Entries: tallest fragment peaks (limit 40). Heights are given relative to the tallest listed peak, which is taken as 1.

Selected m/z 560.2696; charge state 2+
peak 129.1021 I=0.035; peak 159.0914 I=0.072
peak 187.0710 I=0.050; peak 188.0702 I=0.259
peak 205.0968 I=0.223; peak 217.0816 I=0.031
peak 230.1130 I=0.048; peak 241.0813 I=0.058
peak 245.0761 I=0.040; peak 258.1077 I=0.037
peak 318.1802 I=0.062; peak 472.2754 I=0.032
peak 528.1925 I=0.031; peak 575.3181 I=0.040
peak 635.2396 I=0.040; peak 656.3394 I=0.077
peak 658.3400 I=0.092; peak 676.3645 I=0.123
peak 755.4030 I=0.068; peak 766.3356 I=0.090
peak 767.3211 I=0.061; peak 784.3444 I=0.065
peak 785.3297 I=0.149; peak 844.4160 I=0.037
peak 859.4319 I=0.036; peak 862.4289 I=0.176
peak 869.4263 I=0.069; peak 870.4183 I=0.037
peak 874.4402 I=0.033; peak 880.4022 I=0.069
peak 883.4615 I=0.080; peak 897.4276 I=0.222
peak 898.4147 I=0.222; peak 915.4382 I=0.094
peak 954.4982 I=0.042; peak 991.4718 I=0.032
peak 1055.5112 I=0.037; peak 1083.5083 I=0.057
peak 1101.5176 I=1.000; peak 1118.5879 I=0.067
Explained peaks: 159.09 = W immonium, 187.07 = int EG, 205.10 = y1, 230.11 = a2, 241.08 = b2-NH3, 258.11 = b2, 318.18 = y2, 472.28 = int TKEL, 528.19 = b5-NH3, 575.32 = y4, 676.36 = y5, 784.34 = b7-H2O, 785.33 = b7-NH3, 844.42 = y7-H2O, 862.43 = y7, 897.43 = b8-H2O, 898.41 = b8-NH3, 915.44 = b8, 991.47 = y8
Proposed peptide: QEGETKELW, 0.99
Mods: none | Molecular formula: C49H74N12O18 | Error: +0.2 ppm | Matched intensity: 43% | Bonds covered: 6 of 8 | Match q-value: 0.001 | From protein: WD repeat-containing protein 55 (WDR55, Q9H6Y2) | Residues: 70-78 | Measured neutral mass: 1118.525 Da | Order not fixed by the main ion series: G3-E4, K6-E7

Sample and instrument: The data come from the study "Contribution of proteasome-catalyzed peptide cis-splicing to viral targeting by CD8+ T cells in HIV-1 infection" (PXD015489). Species: Homo sapiens. Conditions of this sample: strain: C8166; material: T cell line cells; treatment: HIV-1 IIIB infection; extract: HLA class I-bound peptides (W6/32 immunoprecipitation). Note that the peptides were measured with no protease digestion. Run on Orbitrap Fusion Lumos.